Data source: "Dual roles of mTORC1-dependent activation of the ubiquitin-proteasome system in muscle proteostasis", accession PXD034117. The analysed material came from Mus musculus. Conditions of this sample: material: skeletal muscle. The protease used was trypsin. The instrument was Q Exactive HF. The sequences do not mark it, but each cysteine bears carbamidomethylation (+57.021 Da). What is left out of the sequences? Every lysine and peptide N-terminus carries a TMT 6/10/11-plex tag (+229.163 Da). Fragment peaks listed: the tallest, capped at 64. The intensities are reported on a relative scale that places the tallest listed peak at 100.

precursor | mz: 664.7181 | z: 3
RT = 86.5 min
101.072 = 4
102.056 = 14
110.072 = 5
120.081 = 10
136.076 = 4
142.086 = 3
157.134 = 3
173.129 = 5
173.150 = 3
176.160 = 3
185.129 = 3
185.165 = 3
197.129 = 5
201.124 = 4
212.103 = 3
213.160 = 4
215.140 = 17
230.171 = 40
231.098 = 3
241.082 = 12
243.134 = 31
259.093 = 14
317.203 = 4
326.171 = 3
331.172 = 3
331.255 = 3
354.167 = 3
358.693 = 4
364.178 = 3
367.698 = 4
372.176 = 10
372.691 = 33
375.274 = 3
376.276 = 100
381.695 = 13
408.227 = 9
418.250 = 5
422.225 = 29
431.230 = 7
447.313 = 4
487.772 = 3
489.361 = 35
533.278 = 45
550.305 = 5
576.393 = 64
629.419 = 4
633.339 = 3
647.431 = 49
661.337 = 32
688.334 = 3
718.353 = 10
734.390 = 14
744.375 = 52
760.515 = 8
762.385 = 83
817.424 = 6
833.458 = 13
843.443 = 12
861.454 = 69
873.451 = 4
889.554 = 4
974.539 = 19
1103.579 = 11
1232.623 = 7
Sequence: STDQTVLEELASIK
Certainty: 99%
Modified residues: only the fixed ones | Calculated mass: 1991.1192 Da | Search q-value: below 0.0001 | Precursor neutral mass: 1991.132 Da
Fragment annotation: imm(Q) = 101.072, imm(E) = 102.056, internal LA-CO = 157.134, internal TV-CO = 173.129, internal LA = 185.129, internal VL-CO = 185.165, internal TV = 201.124, internal VL = 213.160, internal LE-CO = 215.140, intact tag = 230.171, internal EE-CO = 231.098, internal EE-H2O = 241.082, internal LE = 243.134, internal EE = 259.093, b1 = 317.203, internal LEE-H2O = 354.167, internal LEE = 372.176, y1 = 376.276, b2 = 418.250, y2 = 489.361, b3 = 533.278, y3 = 576.393, y4-H2O = 629.419, a4 = 633.339, y4 = 647.431, b4 = 661.337, a5 = 734.390, b5-H2O = 744.375, y5 = 760.515, b5 = 762.385, a6 = 833.458, b6-H2O = 843.443, b6 = 861.454, y6 = 889.554, b7 = 974.539, b8 = 1103.579, b9 = 1232.623